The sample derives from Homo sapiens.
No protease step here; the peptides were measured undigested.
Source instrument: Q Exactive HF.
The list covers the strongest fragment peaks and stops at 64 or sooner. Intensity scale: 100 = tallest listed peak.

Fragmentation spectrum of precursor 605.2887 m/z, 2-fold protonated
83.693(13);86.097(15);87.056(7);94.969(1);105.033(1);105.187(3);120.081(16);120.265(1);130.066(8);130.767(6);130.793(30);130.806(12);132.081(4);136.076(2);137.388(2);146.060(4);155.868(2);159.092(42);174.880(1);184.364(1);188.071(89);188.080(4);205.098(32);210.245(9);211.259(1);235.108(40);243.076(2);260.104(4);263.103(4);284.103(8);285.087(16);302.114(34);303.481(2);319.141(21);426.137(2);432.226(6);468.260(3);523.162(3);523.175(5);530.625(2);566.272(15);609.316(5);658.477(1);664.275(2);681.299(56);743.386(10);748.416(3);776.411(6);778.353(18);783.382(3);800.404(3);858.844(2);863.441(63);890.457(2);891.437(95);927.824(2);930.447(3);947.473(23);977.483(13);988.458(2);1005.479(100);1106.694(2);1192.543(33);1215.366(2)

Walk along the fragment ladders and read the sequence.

Precursor (2+) at m/z 605.2887: neutral mass 1208.563 Da.

Start at 19.018 (water plus a proton) and follow the y series from the C-terminus:
y1 205.098: +186.080 = W
y2 319.141: +114.043 = N
y3 432.226: +113.085 = L/I
y? 800.404: +368.178 = residues left unassigned
y? 947.473: +147.069 = F
Taking the last y ion from MH+ leaves 262.10 = possibly D + F, or M + M

In the b series, reading runs from the N-terminus and begins at a proton (1.007):
b2 263.103: +262.096 = possibly D + F, or M + M
b4 566.272: +303.169 = possibly F + R
b5 681.299: +115.027 = D
b6 778.353: +97.054 = P
b7 891.437: +113.084 = L/I
b8 1005.479: +114.042 = N
Mass difference, last b ion to MH+ minus H2O: 186.08 = W

b 566.272 plus y 800.404 differs from the neutral mass plus two protons by 156.10 = R

Putting the steps together: <262.096>FRDPLNW. This is not a full sequence. L stands for leucine or isoleucine, which have the same mass.

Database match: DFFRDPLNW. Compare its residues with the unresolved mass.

262.096: DF, 262.095 by calculation
The whole peptide comes to 1208.561 Da, against 1208.563 measured.

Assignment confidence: 99%
Ion assignments:
| m/z | ion |
|---|---|
| 1005.479 | b8+ |
| 891.437 | b7+ |
| 863.441 | a7+ |
| 681.299 | b5+ |
| 159.092 | W immonium |
| 235.108 | a2+ |
| 302.114 | y2-NH3+ |
| 205.098 | y1+ |
| 947.473 | y7+ |
| 319.141 | y2+ |
| 778.353 | b6+ |
| 120.081 | F immonium |
| 86.097 | L/I immonium |
| 566.272 | b4+ |
| 977.483 | a8+ |
| 87.056 | N immonium |
| 432.226 | y3+ |
| 263.103 | b2+ |
| 930.447 | y7-NH3+ |
| 800.404 | y6+ |
| 783.382 | y6-NH3+ |
| 988.458 | b8-NH3+ |
| 664.275 | b5-NH3+ |